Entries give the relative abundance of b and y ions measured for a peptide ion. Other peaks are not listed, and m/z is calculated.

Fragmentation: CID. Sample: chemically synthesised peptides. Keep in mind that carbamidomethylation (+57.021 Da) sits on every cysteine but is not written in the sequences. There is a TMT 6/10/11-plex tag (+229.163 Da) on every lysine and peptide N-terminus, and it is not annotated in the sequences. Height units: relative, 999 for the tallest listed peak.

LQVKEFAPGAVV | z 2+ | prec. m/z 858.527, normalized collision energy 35
(1373.799 | 30) (y11+);
(1274.787 | 420) (b7+);
(1245.740 | 10) (y10+);
(1203.750 | 80) (b6+);
(1146.672 | 40) (y9+);
(1056.682 | 40) (b5+);
(927.639 | 20) (b4+);
(799.987 | 999) (b11++);
(750.453 | 889) (b10++);
(714.934 | 180) (b9++);
(687.403 | 10) (y11++);
(686.424 | 30) (b8++);
(637.897 | 619) (b7++);
(623.374 | 50) (y10++);
(602.379 | 210) (b6++);
(570.381 | 30) (b3+);
(513.303 | 20) (y6+);
(471.313 | 30) (b2+);
(442.266 | 130) (y5+);
(343.254 | 40) (b1+)

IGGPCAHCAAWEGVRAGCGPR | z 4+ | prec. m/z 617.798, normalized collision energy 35
(1063.465 | 10) (y20++);
(957.917 | 20) (y17++);
(922.477 | 30) (b7+);
(877.902 | 90) (y16++);
(848.400 | 50) (b14++);
(842.383 | 240) (y15++);
(798.866 | 50) (b13++);
(785.418 | 300) (b6+);
(773.854 | 999) (y14++);
(773.384 | 20) (y7+);
(770.355 | 190) (b12++);
(765.357 | 90) (b20+++);
(733.007 | 80) (b19+++);
(714.381 | 130) (b5+);
(709.312 | 120) (y20+++);
(705.834 | 40) (b11++);
(693.838 | 599) (y13++);
(690.305 | 30) (y19+++);
(671.298 | 60) (y18+++);
(660.656 | 20) (b17+++);
(658.320 | 240) (y12++);
(641.649 | 30) (b16+++);
(622.801 | 20) (y11++);
(585.604 | 100) (y16+++);
(577.276 | 180) (b9++);
(561.925 | 310) (y15+++);
(554.350 | 30) (b4+);
(546.245 | 50) (y5+);
(541.757 | 180) (b8++);
(529.762 | 20) (y10++);
(516.238 | 20) (y14+++);
(489.224 | 20) (y4+);
(465.240 | 270) (y9++);
(462.895 | 30) (y13+++);
(461.742 | 170) (b7++);
(457.297 | 140) (b3+);
(400.276 | 20) (b2+);
(387.195 | 10) (y7++);
(343.254 | 20) (b1+);
(329.193 | 10) (y3+);
(272.172 | 10) (y2+)

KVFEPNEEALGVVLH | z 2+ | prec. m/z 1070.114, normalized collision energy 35
(1984.152 | 50) (b14+);
(1871.068 | 70) (b13+);
(1772.000 | 80) (b12+);
(1672.931 | 30) (b11+);
(1615.910 | 60) (b10+);
(1552.801 | 20) (y14+);
(1502.826 | 60) (b9+);
(1453.732 | 20) (y13+);
(1431.788 | 60) (b8+);
(1302.746 | 40) (b7+);
(1177.621 | 70) (y11+);
(1173.703 | 20) (b6+);
(992.580 | 300) (b14++);
(962.608 | 200) (b4+);
(936.038 | 789) (b13++);
(886.503 | 799) (b12++);
(837.483 | 999) (y8+);
(833.565 | 40) (b3+);
(808.458 | 260) (b10++);
(751.916 | 370) (b9++);
(716.398 | 190) (b8++);
(708.440 | 20) (y7+);
(686.497 | 30) (b2+);
(651.877 | 60) (b7++);
(637.403 | 20) (y6+);
(587.428 | 70) (b1+);
(524.319 | 30) (y5+);
(368.229 | 20) (y3+)

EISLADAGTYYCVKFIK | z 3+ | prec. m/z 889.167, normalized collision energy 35
(1415.849 | 80) (y7+);
(1413.710 | 60) (b11+);
(1252.785 | 140) (y6+);
(1250.647 | 40) (b10+);
(1154.145 | 260) (y16++);
(1145.613 | 400) (b16++);
(1097.603 | 539) (y15++);
(1092.755 | 100) (y5+);
(1089.071 | 280) (b15++);
(1087.583 | 100) (b9+);
(1054.087 | 60) (y14++);
(1015.537 | 300) (b14++);
(997.545 | 280) (y13++);
(993.686 | 140) (y4+);
(986.536 | 80) (b8+);
(962.026 | 280) (y12++);
(929.514 | 120) (b7+);
(904.513 | 979) (y11++);
(868.994 | 679) (y10++);
(858.477 | 999) (b6+);
(840.483 | 200) (y9++);
(789.960 | 160) (y8++);
(743.450 | 180) (b5+);
(708.428 | 340) (y7++);
(672.413 | 180) (b4+);
(636.428 | 220) (y3+);
(626.896 | 160) (y6++);
(559.329 | 100) (b3+);
(546.881 | 120) (y5++);
(497.347 | 120) (y4++);
(489.360 | 120) (y2+);
(472.297 | 140) (b2+);
(376.276 | 380) (y1+);
(359.213 | 220) (b1+)

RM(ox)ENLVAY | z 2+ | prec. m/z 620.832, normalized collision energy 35
(988.545 | 111) (b6+);
(530.295 | 999) (b7++);
(494.776 | 777) (b6++);
(445.242 | 333) (b5++)